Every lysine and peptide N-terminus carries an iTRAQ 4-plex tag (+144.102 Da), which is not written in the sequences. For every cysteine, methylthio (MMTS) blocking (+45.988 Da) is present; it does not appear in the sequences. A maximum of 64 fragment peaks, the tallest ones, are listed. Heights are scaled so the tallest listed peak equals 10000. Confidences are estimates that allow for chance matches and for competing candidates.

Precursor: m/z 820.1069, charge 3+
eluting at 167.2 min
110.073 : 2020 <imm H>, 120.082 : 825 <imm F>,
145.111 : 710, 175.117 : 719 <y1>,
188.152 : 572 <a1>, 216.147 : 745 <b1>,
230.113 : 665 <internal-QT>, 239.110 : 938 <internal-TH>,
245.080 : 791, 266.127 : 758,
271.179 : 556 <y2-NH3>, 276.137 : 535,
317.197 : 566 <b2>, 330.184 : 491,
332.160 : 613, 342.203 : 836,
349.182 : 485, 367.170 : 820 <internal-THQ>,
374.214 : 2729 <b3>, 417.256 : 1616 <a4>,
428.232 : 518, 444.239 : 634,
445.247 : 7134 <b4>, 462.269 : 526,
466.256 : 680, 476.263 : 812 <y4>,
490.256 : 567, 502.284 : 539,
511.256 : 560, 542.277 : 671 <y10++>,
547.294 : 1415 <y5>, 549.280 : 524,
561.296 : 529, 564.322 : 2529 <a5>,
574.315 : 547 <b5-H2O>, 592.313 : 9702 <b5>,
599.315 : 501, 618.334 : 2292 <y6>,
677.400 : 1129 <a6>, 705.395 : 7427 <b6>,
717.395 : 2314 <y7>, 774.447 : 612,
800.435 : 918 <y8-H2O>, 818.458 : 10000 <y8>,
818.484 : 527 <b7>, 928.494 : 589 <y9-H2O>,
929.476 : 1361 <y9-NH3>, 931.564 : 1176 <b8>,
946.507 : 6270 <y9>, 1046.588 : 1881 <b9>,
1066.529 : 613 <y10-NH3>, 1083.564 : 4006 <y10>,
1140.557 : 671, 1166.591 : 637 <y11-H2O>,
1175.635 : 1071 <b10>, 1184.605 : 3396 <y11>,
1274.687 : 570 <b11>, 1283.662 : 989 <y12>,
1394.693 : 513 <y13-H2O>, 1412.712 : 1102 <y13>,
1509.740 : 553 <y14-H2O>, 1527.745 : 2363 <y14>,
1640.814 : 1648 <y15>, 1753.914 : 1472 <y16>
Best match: ATGAFILIDEVTHQTVAAGMIR (very strong, 99%)
Precursor error: -7.4 ppm
Share of listed intensity explained: 88%
Bond coverage: 19 of 21
Source protein: sulfate adenylyltransferase (DN052_11855, A0A2W1KH45)
Species: Acidithiobacillus ferrooxidans
Measured neutral mass: 2457.299 Da

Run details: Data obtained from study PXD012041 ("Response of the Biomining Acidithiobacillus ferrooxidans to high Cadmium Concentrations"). The sample material stems from Acidithiobacillus ferrooxidans ATCC 53993. Sample details: strain: ATCC 53993; material: cells; itraq mix: control (114), adapted to 100 mM CdSO4 (115), 60 min shock in 75 mM CdSO4 (116). The digestion used trypsin. Instrument = TripleTOF 5600.